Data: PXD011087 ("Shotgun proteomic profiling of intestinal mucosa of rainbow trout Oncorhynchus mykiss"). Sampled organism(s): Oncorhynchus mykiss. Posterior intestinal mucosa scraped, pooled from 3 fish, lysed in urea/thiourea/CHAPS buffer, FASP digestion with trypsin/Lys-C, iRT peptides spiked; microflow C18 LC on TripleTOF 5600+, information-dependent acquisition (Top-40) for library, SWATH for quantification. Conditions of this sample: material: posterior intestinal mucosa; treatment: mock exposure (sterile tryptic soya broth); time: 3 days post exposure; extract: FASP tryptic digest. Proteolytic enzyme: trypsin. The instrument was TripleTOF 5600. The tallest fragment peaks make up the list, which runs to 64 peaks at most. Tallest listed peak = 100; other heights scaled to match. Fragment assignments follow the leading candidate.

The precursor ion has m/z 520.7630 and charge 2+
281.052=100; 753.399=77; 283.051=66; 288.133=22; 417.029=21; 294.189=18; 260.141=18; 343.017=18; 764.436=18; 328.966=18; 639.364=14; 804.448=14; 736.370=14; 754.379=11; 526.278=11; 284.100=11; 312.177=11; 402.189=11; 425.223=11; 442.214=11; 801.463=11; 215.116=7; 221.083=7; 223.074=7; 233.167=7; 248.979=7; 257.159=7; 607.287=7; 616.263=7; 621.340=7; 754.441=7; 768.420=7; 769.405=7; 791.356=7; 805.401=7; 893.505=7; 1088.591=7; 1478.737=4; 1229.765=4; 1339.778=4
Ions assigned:
260.141	a2
288.133	b2
425.223	y3
526.278	y4
621.340	y5-H2O
639.364	y5
736.370	y6-NH3
753.399	y6
Interpretation: TWNITMFK (almost certain, 99%)
Chemical formula: C49H73N11O12S
Calculated monoisotopic mass: 1039.5161 Da
Error: -4.5 ppm
Intensity explained: 28%
Order not fixed by the main ion series: T1-W2, M6-K8